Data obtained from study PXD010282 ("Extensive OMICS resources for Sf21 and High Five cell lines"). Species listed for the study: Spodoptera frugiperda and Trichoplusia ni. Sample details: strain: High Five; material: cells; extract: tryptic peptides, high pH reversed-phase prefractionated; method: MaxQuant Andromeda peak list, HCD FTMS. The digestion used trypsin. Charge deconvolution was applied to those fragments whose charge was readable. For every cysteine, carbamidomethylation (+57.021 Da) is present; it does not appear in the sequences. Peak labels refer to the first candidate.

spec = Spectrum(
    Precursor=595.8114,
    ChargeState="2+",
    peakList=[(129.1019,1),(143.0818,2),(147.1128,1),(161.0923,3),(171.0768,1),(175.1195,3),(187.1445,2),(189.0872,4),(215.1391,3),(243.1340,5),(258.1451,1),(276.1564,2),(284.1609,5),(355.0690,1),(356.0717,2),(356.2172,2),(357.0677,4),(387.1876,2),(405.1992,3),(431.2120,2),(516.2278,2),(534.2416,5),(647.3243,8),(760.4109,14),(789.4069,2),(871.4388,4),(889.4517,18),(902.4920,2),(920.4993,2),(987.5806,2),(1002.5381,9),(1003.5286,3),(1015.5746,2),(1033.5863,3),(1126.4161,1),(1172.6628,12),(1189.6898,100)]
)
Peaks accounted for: 147.1128 (y1), 276.1564 (y2), 405.1992 (y3), 534.2416 (y4), 647.3243 (y5), 760.4109 (y6), 889.4517 (y7), 1002.5381 (y8), 189.0872 (b2), 431.2120 (b4), 129.1019 (y1-H2O), 258.1451 (y2-H2O), 387.1876 (y3-H2O), 516.2278 (y4-H2O), 871.4388 (y7-H2O), 171.0768 (b2-H2O), 284.1609 (b3-H2O), 161.0923 (a2), 356.2172 (int. IEL)
Top hit: STIELLEEEK (prob. 99%)
Matched intensity: 37%; Backbone bonds with an ion: 8 of 9; Stretches of unproven order: S1-T2